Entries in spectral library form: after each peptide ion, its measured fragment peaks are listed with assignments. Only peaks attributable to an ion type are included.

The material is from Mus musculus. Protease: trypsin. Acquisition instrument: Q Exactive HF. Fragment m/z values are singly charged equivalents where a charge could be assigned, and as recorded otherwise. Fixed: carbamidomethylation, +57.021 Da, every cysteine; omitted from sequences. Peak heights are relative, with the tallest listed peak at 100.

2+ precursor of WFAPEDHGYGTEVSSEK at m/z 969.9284
120.081 5 imm F
129.102 35 y1-H2O
130.086 15 y1-NH3
147.113 48 y1
159.092 24 imm W
169.097 3 internal-AP
227.103 3 internal-PE
258.145 13 y2-H2O
276.156 14 y2
298.140 6 internal-APE
306.160 99 a2
334.155 100 b2
342.130 17 internal-PED
363.188 31 y3
405.193 42 b3
413.167 14 internal-APED
450.220 64 y4
479.189 8 internal-PEDH
549.288 22 y5
678.331 4 y6
836.400 19 y8
1056.486 40 y10
1085.455 5 b9-H2O
1103.461 4 b9
1193.543 18 y11
1437.607 3 y13
1534.666 78 y14
1605.703 23 y15
1938.848 26 precursor
P(correct): 99%